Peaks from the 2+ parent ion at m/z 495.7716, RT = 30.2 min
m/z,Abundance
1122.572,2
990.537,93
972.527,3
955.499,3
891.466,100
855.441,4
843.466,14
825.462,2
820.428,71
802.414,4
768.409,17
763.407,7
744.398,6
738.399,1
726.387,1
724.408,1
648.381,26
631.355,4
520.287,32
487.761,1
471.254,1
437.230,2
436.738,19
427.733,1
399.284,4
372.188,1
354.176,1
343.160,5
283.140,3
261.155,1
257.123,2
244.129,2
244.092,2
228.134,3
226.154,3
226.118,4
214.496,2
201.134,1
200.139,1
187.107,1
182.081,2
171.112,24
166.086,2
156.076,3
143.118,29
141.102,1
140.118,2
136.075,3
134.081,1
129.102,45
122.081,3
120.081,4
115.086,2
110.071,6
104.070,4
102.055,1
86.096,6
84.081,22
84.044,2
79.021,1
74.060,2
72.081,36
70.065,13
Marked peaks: [(166.086, "y1+ +F"), (520.287, "y4+ +PRT"), (648.381, "y5+ +K"), (763.407, "y6+ +D"), (820.428, "y7+ +G"), (891.466, "y8+ +A"), (171.112, "b2+ +VA"), (228.134, "b3+ +G"), (343.160, "b4+ +D"), (471.254, "b5+ +K"), (724.408, "b7+ +PR"), (825.462, "b8+ +T"), (631.355, "y5-NH3+"), (802.414, "y7-H2O+"), (437.230, "y8-H2O++"), (143.118, "a2+"), (200.139, "a3+"), (990.537, "prec+"), (226.154, "int(KP)"), (244.092, "int(AGD)"), (244.129, "int(DK)"), (372.188, "int(AGDK)"), (70.065, "imm. P"), (72.081, "imm. V"), (74.060, "imm. T"), (84.081, "imm. K-NH3"), (120.081, "imm. F")]
Best candidate: VAGDKPRTF, 0.99
Chemical formula: C44H71N13O13 | Share of listed intensity explained: 74% | Bonds covered: 7 of 8 | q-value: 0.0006 | From protein: Immunoglobulin mu Fc receptor (FCMR, O60667) | Measured neutral mass: 989.529 Da | Residues the ladder does not order: P6-R7

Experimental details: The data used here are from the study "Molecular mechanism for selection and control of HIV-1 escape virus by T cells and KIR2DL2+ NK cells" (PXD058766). The study covers Homo sapiens and Human immunodeficiency virus 1. The sample: strain: CD4.221-C*12:02; material: B lymphoblastoid cells; treatment: HIV-1 NL4-3 infection; genotype: virus wild type; time: 3 days post infection; extract: HLA class I peptides (W6/32 immunoprecipitation); fraction: odd fraction pool. The workflow contained no protease digestion step. The experiment used Q Exactive HF as its mass spectrometer.